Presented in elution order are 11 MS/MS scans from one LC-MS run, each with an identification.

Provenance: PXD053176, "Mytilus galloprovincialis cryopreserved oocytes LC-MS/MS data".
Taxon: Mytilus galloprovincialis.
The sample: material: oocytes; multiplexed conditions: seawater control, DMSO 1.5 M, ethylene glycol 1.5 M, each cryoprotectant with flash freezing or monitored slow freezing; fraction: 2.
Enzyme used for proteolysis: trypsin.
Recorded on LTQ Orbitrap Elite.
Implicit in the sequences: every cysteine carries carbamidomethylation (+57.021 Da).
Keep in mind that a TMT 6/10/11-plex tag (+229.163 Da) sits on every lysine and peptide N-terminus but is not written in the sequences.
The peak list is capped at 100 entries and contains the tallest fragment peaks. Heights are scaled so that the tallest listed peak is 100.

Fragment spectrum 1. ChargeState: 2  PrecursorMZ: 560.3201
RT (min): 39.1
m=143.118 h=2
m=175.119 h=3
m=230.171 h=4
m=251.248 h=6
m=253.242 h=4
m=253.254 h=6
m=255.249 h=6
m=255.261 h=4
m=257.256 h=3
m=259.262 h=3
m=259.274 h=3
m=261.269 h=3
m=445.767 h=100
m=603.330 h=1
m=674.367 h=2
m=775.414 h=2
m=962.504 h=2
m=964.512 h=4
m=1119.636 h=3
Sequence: QGSTATVAR
Conf.: very likely
Calculated mass: 1118.6247 Da
Taxon: Mytilus galloprovincialis
Marked peaks:
175.12 y1
230.17 cleaved tag
603.33 b4
674.37 b5
775.41 b6
1119.64 p

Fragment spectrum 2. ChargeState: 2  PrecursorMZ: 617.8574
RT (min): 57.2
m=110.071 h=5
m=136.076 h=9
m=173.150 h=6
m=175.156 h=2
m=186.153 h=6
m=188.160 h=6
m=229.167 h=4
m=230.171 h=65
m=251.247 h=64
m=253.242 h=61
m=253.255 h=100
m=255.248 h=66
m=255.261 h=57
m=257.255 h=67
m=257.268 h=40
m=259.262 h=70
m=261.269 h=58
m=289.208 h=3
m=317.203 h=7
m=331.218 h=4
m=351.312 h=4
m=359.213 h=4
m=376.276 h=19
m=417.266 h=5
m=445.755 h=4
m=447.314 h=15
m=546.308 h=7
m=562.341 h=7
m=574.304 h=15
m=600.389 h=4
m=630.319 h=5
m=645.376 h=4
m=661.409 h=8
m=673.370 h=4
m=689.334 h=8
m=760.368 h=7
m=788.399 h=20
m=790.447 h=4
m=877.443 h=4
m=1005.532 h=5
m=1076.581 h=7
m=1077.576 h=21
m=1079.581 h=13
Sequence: SQEVDAK
Conf.: very likely
Calculated mass: 1233.6971 Da
Taxon: Mytilus galloprovincialis
Marked peaks:
230.17 cleaved tag
289.21 a1
317.20 b1
376.28 y1
417.27 a2
447.31 y2
546.31 a3
562.34 y3
574.30 b3
645.38 a4
661.41 y4
673.37 b4
788.40 b5
790.45 y5

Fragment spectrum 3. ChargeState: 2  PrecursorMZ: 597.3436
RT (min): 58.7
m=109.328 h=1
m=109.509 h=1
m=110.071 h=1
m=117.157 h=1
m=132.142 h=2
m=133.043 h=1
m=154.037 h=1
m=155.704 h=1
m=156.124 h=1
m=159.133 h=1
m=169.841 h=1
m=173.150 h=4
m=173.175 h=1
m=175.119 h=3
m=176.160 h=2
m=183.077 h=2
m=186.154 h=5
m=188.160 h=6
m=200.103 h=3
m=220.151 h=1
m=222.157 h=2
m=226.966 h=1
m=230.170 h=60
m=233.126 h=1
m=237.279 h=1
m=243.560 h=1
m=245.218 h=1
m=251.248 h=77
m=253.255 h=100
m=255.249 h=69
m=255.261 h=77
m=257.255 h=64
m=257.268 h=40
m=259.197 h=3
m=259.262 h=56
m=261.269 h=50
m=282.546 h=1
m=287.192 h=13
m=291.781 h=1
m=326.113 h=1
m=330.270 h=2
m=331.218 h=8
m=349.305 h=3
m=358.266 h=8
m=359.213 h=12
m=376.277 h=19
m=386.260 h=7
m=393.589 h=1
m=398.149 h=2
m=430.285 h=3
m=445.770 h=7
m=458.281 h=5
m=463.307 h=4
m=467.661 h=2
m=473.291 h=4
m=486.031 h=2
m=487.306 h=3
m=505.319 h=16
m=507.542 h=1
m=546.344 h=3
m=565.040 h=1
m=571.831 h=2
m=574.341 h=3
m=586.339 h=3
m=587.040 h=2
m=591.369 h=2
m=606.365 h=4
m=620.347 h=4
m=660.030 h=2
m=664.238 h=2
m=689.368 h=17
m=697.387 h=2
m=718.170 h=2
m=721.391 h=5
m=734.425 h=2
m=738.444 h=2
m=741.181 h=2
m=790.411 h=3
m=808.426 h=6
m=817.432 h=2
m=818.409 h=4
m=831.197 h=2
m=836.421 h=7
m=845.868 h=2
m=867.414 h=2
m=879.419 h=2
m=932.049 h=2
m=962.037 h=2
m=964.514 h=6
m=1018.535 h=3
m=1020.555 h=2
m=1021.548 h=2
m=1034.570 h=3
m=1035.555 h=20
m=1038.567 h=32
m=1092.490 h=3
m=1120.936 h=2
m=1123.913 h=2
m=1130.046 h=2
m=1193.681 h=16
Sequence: GVSTDEK
Conf.: very likely
Calculated mass: 1192.6705 Da
Taxon: Mytilus galloprovincialis
Marked peaks:
230.17 cleaved tag
259.20 a1
287.19 b1
358.27 a2
376.28 y1
386.26 b2
473.29 b3
487.31 y2-18
505.32 y2
546.34 a4
574.34 b4
620.35 y3
689.37 b5
721.39 y4
790.41 y5-18
808.43 y5
818.41 b6
1193.68 p

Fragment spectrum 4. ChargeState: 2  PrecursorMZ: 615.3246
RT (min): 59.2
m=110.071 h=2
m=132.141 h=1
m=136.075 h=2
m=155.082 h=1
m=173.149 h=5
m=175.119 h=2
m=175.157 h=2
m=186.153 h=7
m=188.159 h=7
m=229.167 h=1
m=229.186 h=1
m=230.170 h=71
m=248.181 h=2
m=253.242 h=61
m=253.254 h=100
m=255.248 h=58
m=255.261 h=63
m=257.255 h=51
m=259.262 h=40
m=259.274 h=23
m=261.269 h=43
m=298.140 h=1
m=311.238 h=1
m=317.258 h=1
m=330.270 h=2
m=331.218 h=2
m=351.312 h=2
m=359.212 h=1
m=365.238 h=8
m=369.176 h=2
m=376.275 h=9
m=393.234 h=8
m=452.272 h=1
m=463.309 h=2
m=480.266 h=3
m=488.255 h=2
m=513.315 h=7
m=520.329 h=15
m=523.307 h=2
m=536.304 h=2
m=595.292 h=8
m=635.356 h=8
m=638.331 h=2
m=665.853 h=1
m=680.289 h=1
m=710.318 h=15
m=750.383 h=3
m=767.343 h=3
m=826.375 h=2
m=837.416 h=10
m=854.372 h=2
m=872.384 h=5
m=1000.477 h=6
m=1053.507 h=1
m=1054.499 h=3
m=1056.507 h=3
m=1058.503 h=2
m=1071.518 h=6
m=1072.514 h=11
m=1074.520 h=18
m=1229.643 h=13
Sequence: YSDDGSK
Conf.: very likely
Calculated mass: 1228.6341 Da
Marked peaks:
136.08 imm. Y
230.17 cleaved tag
365.24 a1
376.28 y1
393.23 b1
452.27 a2
463.31 y2
480.27 b2
520.33 y3
595.29 b3
635.36 y4
710.32 b4
750.38 y5
767.34 b5
826.38 a6
837.42 y6
854.37 b6
1229.64 p

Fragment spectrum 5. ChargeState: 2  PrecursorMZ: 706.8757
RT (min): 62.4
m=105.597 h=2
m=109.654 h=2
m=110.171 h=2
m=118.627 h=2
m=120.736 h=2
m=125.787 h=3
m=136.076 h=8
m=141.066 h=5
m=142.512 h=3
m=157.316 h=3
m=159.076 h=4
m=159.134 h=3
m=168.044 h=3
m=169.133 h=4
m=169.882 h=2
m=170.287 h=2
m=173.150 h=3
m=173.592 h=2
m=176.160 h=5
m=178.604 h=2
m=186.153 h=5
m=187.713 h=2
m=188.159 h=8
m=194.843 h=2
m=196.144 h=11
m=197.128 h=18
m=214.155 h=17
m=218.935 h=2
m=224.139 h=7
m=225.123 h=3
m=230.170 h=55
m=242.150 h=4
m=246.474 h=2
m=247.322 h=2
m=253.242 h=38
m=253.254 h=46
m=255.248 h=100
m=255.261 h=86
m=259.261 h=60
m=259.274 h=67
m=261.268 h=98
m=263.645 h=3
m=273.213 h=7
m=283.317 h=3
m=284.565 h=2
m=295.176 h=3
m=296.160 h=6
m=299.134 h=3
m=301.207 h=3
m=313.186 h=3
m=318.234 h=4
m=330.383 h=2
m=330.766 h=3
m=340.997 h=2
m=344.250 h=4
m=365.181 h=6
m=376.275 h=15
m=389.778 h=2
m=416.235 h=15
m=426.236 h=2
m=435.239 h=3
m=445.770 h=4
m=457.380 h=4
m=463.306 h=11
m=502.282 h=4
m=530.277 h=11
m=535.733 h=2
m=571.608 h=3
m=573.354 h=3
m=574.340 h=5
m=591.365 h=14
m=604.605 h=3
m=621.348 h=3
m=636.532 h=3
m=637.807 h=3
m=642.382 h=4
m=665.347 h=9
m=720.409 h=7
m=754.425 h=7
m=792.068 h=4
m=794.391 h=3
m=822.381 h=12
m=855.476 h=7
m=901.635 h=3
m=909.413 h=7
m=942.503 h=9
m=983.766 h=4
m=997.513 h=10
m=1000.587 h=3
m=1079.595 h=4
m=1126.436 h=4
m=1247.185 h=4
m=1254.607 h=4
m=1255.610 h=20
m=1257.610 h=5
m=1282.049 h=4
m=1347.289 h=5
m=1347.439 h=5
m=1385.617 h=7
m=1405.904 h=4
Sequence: ADNYESQK
Conf.: very likely
Calculated mass: 1411.7349 Da
Taxon: Mytilus galloprovincialis
Marked peaks:
136.08 imm. Y
230.17 cleaved tag
273.21 a1
301.21 b1
376.28 y1
416.24 b2
502.28 a3
530.28 b3
573.35 y3-18
574.34 y3-17
591.37 y3
720.41 y4
794.39 a5
822.38 b5
909.41 b6
997.51 y6

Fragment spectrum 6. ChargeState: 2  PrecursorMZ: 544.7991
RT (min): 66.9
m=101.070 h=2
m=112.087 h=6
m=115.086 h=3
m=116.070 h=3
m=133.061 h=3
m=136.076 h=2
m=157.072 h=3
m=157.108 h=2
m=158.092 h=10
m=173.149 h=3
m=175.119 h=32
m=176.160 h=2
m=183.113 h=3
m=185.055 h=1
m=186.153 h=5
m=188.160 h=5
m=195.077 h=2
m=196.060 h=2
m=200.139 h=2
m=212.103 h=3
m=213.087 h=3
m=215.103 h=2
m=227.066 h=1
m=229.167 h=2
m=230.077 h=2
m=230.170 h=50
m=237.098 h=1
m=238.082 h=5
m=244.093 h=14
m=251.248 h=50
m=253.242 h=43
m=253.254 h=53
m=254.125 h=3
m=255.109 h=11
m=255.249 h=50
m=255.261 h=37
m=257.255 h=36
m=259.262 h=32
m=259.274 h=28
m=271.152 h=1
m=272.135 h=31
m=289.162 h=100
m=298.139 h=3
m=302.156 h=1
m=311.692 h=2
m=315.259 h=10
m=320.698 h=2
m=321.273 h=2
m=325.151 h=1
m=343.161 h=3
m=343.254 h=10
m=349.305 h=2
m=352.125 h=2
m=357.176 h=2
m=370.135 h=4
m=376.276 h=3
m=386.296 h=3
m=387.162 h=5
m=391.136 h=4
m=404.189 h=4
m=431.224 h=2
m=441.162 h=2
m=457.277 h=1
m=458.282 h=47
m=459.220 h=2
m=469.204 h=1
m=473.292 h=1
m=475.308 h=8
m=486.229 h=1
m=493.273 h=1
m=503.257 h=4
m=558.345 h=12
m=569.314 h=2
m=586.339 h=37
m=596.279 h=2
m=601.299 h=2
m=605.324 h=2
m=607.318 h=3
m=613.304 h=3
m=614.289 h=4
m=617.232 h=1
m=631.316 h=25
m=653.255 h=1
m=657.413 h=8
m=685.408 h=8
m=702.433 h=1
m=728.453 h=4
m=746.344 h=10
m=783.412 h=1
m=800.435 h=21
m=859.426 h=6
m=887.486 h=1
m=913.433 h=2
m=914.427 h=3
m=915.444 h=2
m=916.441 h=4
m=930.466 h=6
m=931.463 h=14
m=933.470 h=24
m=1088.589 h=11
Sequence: LDQVDNR
Conf.: near certain
Calculated mass: 1087.5825 Da
Marked peaks:
101.07 imm. Q
112.09 imm. R-17
157.11 y1-18
158.09 y1-17
175.12 y1
230.17 cleaved tag
271.15 y2-18
272.14 y2-17
289.16 y2
315.26 a1
343.16 internal DQV
343.25 b1
387.16 y3-17
404.19 y3
458.28 b2
486.23 y4-17
503.26 y4
558.35 a3
569.31 b3-17
586.34 b3
613.30 y5-18
614.29 y5-17
631.32 y5
657.41 a4
685.41 b4
746.34 y6
783.41 b5-17
800.44 b5
1088.59 p

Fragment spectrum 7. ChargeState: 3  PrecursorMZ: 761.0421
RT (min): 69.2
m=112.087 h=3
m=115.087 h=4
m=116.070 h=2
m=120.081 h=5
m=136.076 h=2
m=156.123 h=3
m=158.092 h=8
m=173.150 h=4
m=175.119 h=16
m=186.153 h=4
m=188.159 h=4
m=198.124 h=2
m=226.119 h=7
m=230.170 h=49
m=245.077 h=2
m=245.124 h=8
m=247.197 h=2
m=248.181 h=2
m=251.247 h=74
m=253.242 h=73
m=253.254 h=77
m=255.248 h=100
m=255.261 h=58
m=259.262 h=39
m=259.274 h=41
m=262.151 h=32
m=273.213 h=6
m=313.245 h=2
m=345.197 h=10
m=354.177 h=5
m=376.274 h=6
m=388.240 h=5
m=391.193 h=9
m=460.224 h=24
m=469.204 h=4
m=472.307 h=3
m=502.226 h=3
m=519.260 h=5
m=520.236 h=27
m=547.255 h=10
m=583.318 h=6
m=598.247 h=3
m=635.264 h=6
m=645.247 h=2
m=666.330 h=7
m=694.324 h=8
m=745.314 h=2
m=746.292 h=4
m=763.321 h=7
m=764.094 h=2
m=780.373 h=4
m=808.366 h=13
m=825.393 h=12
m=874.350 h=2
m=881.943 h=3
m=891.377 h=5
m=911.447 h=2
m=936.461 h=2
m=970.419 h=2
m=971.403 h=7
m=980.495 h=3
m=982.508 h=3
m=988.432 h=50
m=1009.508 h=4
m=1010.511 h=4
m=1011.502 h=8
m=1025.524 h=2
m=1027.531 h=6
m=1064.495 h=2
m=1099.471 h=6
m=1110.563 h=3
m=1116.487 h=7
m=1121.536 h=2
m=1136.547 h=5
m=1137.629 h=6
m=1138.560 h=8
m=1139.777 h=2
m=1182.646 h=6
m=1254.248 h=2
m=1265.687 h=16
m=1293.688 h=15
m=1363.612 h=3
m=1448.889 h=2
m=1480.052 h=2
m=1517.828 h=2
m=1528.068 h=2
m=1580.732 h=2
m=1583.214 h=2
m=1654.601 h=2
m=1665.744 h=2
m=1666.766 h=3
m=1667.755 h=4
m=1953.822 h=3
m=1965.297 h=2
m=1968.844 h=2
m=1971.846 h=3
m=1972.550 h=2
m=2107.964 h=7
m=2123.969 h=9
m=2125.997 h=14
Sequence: DDSFNKQPQQDEESR
Conf.: near certain
Calculated mass: 2280.1024 Da
Taxon: Mytilus galloprovincialis
Marked peaks:
112.09 imm. R-17
120.08 imm. F
158.09 y1-17
175.12 y1
230.17 cleaved tag
245.12 y2-17
262.15 y2
345.20 b1
354.18 internal QPQ
391.19 y3
460.22 b2
469.20 internal PQQD
502.23 y4-18
519.26 a3
520.24 y4
547.26 b3
583.32 b6^2
598.25 internal PQQDE
635.26 y5
666.33 a4
694.32 b4
745.31 y6-18
746.29 y6-17
763.32 y6
780.37 a5
808.37 b5
874.35 y7-17
891.38 y7
911.45 y13^2
970.42 y8-18
971.40 y8-17
988.43 y8
1099.47 y9-17
1116.49 y9
1265.69 a7
1293.69 b7

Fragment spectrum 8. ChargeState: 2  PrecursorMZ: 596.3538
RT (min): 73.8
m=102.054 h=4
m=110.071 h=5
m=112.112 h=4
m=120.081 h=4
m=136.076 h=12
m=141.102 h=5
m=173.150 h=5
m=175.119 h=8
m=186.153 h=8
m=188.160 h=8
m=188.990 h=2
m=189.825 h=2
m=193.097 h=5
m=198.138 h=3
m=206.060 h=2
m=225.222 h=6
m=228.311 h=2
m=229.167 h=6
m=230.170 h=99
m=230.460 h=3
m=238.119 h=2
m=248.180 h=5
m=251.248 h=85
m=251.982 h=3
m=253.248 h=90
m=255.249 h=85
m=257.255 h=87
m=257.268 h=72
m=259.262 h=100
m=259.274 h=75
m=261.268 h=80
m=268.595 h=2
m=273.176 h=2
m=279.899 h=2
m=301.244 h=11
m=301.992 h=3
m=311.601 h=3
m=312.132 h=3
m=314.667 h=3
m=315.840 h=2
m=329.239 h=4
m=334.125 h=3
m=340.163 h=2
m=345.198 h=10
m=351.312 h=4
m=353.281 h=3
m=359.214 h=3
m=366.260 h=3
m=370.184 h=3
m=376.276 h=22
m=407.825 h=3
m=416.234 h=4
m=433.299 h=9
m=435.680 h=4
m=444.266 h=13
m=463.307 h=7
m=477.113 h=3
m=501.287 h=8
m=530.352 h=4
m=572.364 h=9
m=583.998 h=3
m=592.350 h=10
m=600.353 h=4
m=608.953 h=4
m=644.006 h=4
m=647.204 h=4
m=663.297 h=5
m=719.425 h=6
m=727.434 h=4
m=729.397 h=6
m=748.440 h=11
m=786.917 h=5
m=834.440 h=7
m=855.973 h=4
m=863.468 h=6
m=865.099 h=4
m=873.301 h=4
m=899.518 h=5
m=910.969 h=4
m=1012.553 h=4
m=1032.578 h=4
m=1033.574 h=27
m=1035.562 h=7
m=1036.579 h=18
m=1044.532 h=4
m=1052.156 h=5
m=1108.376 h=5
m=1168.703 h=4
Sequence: VDGVESK
Conf.: very likely
Calculated mass: 1190.6912 Da
Marked peaks:
102.05 imm. E
230.17 cleaved tag
301.24 a1
329.24 b1
376.28 y1
444.27 b2
463.31 y2
501.29 b3
572.36 a4
592.35 y3
600.35 b4
729.40 b5
748.44 y5
863.47 y6

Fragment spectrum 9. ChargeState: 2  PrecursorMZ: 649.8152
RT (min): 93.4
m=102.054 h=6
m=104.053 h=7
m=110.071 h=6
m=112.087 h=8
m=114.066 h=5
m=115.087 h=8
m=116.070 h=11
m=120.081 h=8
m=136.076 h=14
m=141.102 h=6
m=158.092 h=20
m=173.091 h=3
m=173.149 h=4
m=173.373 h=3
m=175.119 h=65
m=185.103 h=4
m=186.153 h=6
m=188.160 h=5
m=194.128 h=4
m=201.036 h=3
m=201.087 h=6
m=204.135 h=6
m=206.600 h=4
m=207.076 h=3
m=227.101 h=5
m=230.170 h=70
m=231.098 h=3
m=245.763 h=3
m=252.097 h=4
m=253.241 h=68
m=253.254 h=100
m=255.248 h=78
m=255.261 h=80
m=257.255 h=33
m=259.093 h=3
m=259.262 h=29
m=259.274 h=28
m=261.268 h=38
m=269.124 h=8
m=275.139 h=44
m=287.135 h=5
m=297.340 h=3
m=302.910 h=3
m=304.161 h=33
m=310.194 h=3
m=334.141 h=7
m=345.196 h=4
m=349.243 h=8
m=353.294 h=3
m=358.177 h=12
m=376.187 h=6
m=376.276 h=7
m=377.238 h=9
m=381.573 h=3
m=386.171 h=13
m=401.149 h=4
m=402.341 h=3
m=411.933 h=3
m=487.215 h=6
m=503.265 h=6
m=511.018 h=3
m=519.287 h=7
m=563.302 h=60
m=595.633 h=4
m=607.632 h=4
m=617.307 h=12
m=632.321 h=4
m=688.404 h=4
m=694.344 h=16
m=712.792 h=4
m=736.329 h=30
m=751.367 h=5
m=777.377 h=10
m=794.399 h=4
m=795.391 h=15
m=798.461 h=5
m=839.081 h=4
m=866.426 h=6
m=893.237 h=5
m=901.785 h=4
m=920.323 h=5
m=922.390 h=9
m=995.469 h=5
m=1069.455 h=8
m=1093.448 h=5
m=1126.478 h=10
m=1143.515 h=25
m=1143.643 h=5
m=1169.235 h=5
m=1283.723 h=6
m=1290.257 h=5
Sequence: FADMTAEER
Conf.: near certain
Calculated mass: 1297.6175 Da
Taxon: Mytilus galloprovincialis
Marked peaks:
102.05 imm. E
104.05 imm. M
112.09 imm. R-17
120.08 imm. F
158.09 y1-17
175.12 y1
230.17 cleaved tag
287.14 y2-17
304.16 y2
349.24 a1
377.24 b1
487.22 y4-17
563.30 b3
694.34 b4
736.33 y6
777.38 b5-18
795.39 b5
866.43 b6
922.39 y8
995.47 b7

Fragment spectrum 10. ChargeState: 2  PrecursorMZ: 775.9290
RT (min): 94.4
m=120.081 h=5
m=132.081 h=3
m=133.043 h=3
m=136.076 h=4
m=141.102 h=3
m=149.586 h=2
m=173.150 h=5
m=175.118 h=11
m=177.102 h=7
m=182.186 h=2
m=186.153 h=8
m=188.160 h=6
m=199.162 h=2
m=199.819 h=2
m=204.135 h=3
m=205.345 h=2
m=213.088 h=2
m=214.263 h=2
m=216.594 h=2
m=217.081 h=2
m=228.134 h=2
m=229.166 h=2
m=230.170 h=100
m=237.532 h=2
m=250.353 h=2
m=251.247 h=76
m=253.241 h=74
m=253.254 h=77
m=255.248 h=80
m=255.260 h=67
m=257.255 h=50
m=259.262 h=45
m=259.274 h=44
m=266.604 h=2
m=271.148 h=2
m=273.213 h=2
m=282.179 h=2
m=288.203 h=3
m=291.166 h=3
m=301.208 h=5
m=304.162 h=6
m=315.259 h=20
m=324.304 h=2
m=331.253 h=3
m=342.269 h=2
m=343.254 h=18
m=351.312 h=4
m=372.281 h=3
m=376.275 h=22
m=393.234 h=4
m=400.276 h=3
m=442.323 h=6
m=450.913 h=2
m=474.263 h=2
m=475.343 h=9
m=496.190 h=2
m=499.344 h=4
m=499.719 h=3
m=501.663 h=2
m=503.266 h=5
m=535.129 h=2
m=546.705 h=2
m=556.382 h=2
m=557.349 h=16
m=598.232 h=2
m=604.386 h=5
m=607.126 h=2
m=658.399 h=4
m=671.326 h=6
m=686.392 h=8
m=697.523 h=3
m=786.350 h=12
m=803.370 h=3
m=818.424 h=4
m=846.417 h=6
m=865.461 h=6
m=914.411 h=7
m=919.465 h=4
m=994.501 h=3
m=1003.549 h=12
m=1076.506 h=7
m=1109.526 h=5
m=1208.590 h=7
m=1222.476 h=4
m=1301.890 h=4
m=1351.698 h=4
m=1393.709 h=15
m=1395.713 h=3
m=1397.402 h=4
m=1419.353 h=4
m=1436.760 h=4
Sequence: IVDECTEVK
Conf.: very likely
Calculated mass: 1549.8427 Da
Taxon: Mytilus galloprovincialis
Marked peaks:
133.04 imm. C(cam)
230.17 cleaved tag
315.26 a1
343.25 b1
376.28 y1
442.32 b2
475.34 y2
557.35 b3
604.39 y3
658.40 a4
686.39 b4
818.42 a5
846.42 b5
865.46 y5
994.50 y6
1076.51 b7
1109.53 y7
1208.59 y8

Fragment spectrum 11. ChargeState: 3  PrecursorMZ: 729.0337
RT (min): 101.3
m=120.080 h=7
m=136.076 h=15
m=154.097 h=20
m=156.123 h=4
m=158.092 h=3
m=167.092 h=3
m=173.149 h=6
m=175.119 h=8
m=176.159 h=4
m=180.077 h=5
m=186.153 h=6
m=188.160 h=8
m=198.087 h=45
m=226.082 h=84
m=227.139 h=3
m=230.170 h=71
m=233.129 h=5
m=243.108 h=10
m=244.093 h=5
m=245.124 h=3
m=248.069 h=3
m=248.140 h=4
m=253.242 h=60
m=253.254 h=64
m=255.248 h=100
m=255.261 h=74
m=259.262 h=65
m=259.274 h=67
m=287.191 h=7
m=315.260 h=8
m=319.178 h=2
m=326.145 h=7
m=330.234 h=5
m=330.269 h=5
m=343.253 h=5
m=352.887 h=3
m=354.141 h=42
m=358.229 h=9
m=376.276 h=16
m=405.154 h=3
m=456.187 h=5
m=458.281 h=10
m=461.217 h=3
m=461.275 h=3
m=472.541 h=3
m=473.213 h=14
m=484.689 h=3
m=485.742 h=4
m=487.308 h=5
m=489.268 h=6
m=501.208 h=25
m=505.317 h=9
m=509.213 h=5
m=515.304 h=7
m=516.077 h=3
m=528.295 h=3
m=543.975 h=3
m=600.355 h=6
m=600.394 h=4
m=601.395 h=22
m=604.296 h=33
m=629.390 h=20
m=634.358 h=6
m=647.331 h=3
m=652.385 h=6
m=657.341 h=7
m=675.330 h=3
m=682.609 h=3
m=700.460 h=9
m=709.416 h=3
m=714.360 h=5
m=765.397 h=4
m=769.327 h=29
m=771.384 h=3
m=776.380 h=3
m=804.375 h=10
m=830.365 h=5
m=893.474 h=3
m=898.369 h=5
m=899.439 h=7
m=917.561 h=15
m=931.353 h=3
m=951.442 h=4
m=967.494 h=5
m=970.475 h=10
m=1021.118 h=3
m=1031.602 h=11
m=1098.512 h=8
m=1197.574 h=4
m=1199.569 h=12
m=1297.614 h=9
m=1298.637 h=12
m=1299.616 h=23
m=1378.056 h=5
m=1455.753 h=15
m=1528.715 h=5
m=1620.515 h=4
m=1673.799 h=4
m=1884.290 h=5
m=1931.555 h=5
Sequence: SGPGEGGQAVYTSMEEK
Conf.: very likely
Calculated mass: 2184.0774 Da
Taxon: Mytilus galloprovincialis
Marked peaks:
136.08 imm. Y
230.17 cleaved tag
376.28 y1
487.31 y2-18
505.32 y2
528.30 b4
634.36 y3
657.34 b5
714.36 b6
765.40 y4
771.38 b7
899.44 b8
970.48 b9